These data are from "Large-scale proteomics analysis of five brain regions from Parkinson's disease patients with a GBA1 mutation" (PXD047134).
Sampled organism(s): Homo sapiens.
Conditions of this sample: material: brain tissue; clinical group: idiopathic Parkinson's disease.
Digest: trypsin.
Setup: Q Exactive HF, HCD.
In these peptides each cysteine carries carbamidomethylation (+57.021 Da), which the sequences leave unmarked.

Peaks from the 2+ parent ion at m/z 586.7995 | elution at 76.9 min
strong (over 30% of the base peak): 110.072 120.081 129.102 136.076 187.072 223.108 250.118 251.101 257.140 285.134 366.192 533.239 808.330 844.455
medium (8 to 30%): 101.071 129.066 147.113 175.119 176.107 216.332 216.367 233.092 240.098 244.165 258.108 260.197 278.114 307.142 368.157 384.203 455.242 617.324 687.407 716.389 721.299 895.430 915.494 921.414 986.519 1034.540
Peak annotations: 175.119 (y_1+ +R); 617.324 (y_5+); 716.389 (y_6+ +V); 844.455 (y_8+ +GA); 915.494 (y_9+ +A); 986.519 (y_10+ +A); 187.072 (b_2+ +GE); 258.108 (b_3+ +A); 240.098 (b_3-H2O+); 368.157 (b_5-H2O+)
Best hit: GEAAGAVQ(deam)ELAR (95%)
Calculated mass: 1171.5833 Da; Explained intensity: 17%; Bond coverage: 6 of 11; Organism: Homo sapiens; Residues whose order the peaks leave open: G1-E2, G5-A6, Q8-A11